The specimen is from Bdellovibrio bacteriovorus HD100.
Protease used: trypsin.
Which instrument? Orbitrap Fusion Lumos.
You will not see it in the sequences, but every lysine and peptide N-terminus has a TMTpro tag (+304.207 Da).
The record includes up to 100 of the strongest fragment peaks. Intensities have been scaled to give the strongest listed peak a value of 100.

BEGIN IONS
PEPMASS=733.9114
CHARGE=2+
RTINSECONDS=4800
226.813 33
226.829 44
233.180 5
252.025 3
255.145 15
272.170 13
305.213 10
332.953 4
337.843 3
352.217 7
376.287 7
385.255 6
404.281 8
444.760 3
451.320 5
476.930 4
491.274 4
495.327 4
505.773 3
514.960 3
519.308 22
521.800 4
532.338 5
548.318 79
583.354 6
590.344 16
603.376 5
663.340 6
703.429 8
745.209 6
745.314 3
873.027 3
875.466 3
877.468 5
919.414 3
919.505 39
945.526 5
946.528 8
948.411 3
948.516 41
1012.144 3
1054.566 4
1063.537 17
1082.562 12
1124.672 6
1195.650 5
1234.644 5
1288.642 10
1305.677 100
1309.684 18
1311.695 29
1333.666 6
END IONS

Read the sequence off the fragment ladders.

With a charge of 2+, the precursor at m/z 733.9114 amounts to 1465.808 Da as a neutral molecule.

y ladder, read from the C-terminal end, beginning with water plus a proton (19.018):
y2 272.170: +253.152 = a gap that fits P + R (order open)
y3 385.255: +113.085 = L/I
y4 548.318: +163.063 = Y
y5 663.340: +115.022 = D
y7 877.468: +214.128 = a gap that fits L/I + T (order open)
y8 948.516: +71.048 = A
y9 1063.537: +115.021 = D
Between the last y ion and the whole peptide (MH+): 403.28 = V with the terminal +304.21

Stepping through the b ions from the N-terminus, beginning from a proton (1.007):
b1 404.281: +403.274 = V with the terminal +304.21
b2 519.308: +115.027 = D
b3 590.344: +71.036 = A
b4 703.429: +113.085 = L/I
b6 919.505: +216.076 = a gap that fits C + L/I, or D + T, or E + S (order open)
b7 1082.562: +163.057 = Y
b8 1195.650: +113.088 = L/I
Going from the last b ion to the whole peptide (MH+ minus water): 253.15 = a gap that fits P + R (order open)

Between the cleavages of b 703.429 and y 663.340, by the precursor mass: 101.05 = T

The steps fix VDALTDYL(253.152 Da), where a mass stands for residues that they leave open. Mass does not tell L from I, so L stands for either.

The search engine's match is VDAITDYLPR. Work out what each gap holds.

PR weighs 253.154, for the gap of 253.152.
Whole peptide: calculated 1465.810 Da, measured 1465.808.

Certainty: high, 99%
Peak identities: 255.15 -> y2-NH3, 272.17 -> y2, 305.21 -> intact tag, 376.29 -> a1, 385.26 -> y3, 404.28 -> b1, 519.31 -> b2, 548.32 -> y4, 590.34 -> b3, 663.34 -> y5, 703.43 -> b4, 877.47 -> y7, 919.51 -> b6, 948.52 -> y8, 1054.57 -> a7, 1063.54 -> y9, 1082.56 -> b7, 1195.65 -> b8